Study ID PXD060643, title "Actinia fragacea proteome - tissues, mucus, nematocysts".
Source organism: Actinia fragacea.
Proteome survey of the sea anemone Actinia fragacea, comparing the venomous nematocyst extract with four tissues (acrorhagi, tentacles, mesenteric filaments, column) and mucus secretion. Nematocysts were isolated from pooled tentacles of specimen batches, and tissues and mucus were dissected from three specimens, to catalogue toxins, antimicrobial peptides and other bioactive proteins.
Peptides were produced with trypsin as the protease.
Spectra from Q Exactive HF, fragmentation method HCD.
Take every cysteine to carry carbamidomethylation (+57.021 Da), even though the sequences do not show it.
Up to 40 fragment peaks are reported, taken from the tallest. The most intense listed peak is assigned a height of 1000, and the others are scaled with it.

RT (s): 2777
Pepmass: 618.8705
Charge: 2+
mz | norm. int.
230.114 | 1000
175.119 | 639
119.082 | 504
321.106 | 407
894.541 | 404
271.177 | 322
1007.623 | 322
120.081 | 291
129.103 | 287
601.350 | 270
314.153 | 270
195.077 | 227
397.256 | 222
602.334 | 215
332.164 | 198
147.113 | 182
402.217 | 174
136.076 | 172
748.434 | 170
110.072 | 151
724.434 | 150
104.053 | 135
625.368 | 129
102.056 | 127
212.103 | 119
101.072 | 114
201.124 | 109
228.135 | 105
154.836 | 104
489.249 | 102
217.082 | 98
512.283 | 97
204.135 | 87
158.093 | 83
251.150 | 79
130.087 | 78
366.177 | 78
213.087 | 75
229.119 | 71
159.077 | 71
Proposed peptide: TQIGLVLDHLK (0.99)
Mods: none; Theoretical neutral mass: 1235.7238 Da; Bond coverage: 7 of 10; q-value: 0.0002; Observed mass: 1235.726 Da
Assigned peaks: y1+ (147.113) | y3+ (397.256) | y4+ (512.283) | y5+ (625.368) | y6+ (724.434) | y8+ (894.541) | y9+ (1007.623) | b2+ (230.114) | y1-H2O+ (129.103) | y1-NH3+ (130.087) | b2-H2O+ (212.103) | b2-NH3+ (213.087) | int(LDH) (366.177) | imm Q (101.072) | imm H (110.072)